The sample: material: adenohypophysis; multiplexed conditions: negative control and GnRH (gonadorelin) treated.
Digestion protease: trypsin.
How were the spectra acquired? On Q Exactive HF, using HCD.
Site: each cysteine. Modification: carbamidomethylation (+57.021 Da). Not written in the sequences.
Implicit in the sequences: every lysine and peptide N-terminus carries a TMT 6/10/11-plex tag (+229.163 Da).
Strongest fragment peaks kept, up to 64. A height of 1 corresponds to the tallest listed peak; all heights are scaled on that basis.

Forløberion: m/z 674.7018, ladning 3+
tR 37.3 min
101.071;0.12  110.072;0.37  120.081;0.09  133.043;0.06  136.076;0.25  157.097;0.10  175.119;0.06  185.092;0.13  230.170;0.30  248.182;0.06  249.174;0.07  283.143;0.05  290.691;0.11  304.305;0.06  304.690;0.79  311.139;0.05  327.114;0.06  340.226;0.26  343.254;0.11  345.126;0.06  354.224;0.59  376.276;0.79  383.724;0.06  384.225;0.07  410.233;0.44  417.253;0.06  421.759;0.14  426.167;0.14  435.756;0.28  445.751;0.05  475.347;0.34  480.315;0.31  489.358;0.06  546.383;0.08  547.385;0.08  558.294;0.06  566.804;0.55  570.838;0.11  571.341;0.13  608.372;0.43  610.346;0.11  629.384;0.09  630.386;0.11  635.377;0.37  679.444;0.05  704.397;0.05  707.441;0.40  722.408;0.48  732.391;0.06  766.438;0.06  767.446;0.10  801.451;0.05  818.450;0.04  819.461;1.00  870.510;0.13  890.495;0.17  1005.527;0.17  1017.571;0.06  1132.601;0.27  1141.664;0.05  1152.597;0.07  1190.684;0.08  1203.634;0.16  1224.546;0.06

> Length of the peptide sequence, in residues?
A total of 13 residues.

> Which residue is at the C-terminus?
It is lysine (K).

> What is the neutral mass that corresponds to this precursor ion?
The neutral mass is 2021.084 Da, from (m/z − 1.00728) × 3.

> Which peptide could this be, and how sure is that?
LHQVYFDAPSCVK
Confidence: 0.99

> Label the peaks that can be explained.
101.071 imm Q; 110.072 imm H; 120.081 imm F; 133.043 imm C(cam); 136.076 imm Y; 157.097 int. PS-CO; 185.092 int. PS; 230.170 whole tag; 283.143 int. YF-CO; 304.690 b3²⁺; 311.139 int. YF; 343.254 b1; 354.224 b4²⁺; 376.276 y1; 410.233 y5²⁺; 426.167 int. YFD; 435.756 b5²⁺; 445.751 y6²⁺; 475.347 y2; 480.315 b2; 558.294 b7-NH3²⁺; 566.804 b7²⁺; 608.372 b3; 635.377 y3; 679.444 a4; 704.397 y4-H2O; 707.441 b4; 722.408 y4; 801.451 y5-H2O; 819.461 y5; 870.510 b5; 890.495 y6; 1005.527 y7; 1017.571 b6; 1132.601 b7; 1152.597 y8; 1203.634 b8

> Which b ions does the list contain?
b1, b2, b3, b4, b5, b6, b7 and b8.

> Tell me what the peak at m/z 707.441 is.
At m/z 707.441: b4, corresponding to the first 4 residues (LHQV), charge 1+.

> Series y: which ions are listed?
y1, y2, y3, y4, y5, y6, y7 and y8.

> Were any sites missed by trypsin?
No.